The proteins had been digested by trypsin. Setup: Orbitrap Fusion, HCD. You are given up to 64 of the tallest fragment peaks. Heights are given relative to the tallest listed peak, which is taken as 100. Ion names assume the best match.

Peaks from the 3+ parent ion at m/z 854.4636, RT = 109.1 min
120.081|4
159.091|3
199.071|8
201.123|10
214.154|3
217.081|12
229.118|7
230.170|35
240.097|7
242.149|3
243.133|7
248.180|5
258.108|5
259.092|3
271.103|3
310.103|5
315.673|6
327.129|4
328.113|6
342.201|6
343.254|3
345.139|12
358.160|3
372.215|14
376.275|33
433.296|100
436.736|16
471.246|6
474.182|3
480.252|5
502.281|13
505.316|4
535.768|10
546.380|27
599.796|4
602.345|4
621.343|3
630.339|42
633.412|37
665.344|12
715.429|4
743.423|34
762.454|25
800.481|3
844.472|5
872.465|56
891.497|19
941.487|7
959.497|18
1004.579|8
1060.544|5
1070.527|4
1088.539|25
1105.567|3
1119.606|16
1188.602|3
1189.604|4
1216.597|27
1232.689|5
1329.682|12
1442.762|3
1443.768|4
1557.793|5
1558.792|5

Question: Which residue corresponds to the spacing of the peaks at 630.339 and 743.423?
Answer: The gap equals 113.084 and corresponds to leucine or isoleucine (L/I), which has a residue mass of 113.084.

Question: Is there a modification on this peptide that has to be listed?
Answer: Modified: yes (a TMT 6/10/11-plex tag on the N-terminus and a TMT 6/10/11-plex tag on K19).

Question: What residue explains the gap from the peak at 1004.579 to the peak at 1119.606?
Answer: The residue matching the gap of 115.027 is aspartate (D), residue mass 115.027.

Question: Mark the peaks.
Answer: y1 376.275; y2 433.296; y3 546.380; y4 633.412; y5 762.454; y6 891.497; y7 1004.579; y8 1119.606; y9 1232.689; b3 502.281; b4 630.339; b5 743.423; b6 872.465; b7 959.497; b8 1088.539; b9 1216.597; b10 1329.682; b11 1442.762; b12 1557.793; b7-H2O 941.487; b8-H2O 1070.527; a4 602.345; a5 715.429; a6 844.472; a8 1060.544; a9 1188.602; int(ES-H2O) 199.071; int(SI) 201.123; int(QL-CO) 214.154; int(ES) 217.081; int(ID) 229.118; int(EQ-H2O) 240.097; int(QL) 242.149; int(LE) 243.133; int(EQ) 258.108; int(EE) 259.092; int(SEQ-H2O) 327.129; int(LID) 342.201; int(SEQ) 345.139; int(DLE) 358.160; int(IDLE) 471.246; int(ESEQ) 474.182; tag ion 230.170; a9 iso1 1189.604; b11 iso1 1443.768; b12 iso1 1558.792

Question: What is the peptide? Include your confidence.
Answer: [TMT6plex]-SGQQLESEQLIDLEESIGK[TMT6plex] [99%]